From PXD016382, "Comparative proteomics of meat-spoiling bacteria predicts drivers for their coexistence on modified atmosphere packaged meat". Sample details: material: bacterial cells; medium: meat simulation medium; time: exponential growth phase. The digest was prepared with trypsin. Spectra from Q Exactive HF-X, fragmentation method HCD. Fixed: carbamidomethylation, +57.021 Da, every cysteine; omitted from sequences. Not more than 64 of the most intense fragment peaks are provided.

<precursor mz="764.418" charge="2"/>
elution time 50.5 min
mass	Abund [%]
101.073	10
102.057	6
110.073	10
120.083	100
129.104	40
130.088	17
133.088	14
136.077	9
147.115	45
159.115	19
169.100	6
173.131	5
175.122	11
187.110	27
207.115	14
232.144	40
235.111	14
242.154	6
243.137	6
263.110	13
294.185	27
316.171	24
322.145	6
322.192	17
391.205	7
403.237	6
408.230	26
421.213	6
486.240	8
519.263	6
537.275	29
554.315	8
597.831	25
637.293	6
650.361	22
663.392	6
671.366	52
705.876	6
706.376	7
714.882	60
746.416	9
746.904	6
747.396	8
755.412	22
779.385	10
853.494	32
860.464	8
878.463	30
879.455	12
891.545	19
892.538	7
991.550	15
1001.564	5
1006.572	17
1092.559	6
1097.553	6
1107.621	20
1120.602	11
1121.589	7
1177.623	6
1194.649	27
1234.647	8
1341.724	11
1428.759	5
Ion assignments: 147.115 y1 +K, 294.185 y2 +F, 408.230 y3 +N, 537.275 y4 +E, 650.361 y5 +I, 891.545 y7 +KL, 1006.572 y8 +D, 1107.621 y9 +T, 554.315 y9²⁺, 1194.649 y10 +S, 597.831 y10²⁺, 1341.724 y11 +F, 671.366 y11²⁺, 1428.759 y12 +S, 714.882 y12²⁺, 187.110 b2 +VS, 421.213 b4 +FS, 637.293 b6 +TD, 1120.602 b10, 1234.647 b11 +N, 129.104 y1-H2O, 130.088 y1-NH3, 391.205 y3-NH3, 519.263 y4-H2O, 746.416 y6-NH3, 1177.623 y10-NH3, 705.876 y12-H2O²⁺, 706.376 y12-NH3²⁺, 169.100 b2-H2O, 316.171 b3-H2O, 860.464 b8-H2O, 159.115 a2, 755.412 precursor-H2O²⁺, 207.115 int(SF-CO), 235.111 int(SF), 243.137 int(IE), 322.145 int(SFS), 102.057 imm. E, 120.083 imm. F
Ranked matches: {"VSFSTDKLIENFK": 0.99}
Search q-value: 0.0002 | Protein match: Large ribosomal subunit protein uL1 (rplA, A0AAW8RDA6) | Position in protein: 178-190 | Measured neutral mass: 1526.821 Da | Residues whose order the peaks leave open: K7-L8